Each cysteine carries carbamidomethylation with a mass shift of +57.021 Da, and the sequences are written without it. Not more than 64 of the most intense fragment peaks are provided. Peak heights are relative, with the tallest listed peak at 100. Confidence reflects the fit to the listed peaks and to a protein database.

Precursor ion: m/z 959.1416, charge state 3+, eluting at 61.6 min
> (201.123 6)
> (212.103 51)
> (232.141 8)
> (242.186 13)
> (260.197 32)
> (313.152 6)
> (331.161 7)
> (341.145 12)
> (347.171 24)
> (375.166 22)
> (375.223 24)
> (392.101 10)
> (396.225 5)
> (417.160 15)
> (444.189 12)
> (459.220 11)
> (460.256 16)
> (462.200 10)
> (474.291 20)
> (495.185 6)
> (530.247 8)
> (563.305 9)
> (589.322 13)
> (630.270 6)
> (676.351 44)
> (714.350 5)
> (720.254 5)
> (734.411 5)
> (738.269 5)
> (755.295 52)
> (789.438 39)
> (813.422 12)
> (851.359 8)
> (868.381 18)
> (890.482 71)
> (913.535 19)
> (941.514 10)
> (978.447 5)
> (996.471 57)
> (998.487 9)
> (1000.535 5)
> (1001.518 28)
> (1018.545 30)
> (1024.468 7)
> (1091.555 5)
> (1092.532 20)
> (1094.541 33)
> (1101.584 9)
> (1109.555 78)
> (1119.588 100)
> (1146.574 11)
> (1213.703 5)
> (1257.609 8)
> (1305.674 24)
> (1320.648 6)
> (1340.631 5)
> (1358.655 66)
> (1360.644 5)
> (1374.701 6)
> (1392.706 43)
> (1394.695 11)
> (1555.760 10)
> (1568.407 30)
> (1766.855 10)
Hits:
* LKPNEGNGADLPNYSWTQTLSDVDIK, probability 99%
Modified residues: none | Elemental formula: C126H195N33O44 | Calculated mass: 2874.4036 Da | Error: -0.2 ppm | Bonds covered: 15 of 25 | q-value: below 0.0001 | Organism: Schistosoma mansoni
Assigned peaks:
201.12  int(LS)
212.10  int(PN)
242.19  b2+
260.20  y2+
313.15  int(TQT-H2O)
331.16  int(TQT)
341.15  int(PNE)
375.17  int(PNY)
375.22  y3+
417.16  int(SDVD)
462.20  int(PNYS)
474.29  y4+
589.32  y5+
676.35  y6+
789.44  y7+
890.48  y8+
996.47  b10+
1000.54  y9-H2O+
1001.52  y9-NH3+
1018.55  y9+
1091.56  b11-H2O+
1092.53  b11-NH3+
1101.58  y10-H2O+
1109.56  b11+
1119.59  y10+
1305.67  y11+
1320.65  b13+
1374.70  y12-H2O+
1392.71  y12+
1555.76  y13+
1766.86  y15+

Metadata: Taxon: Schistosoma mansoni. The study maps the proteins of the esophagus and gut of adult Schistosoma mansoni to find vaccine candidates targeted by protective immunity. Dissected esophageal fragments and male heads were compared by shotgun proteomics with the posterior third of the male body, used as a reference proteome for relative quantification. Conditions of this sample: material: esophageal fragment; time: adult, 45 days after mouse infection. Enzyme: trypsin.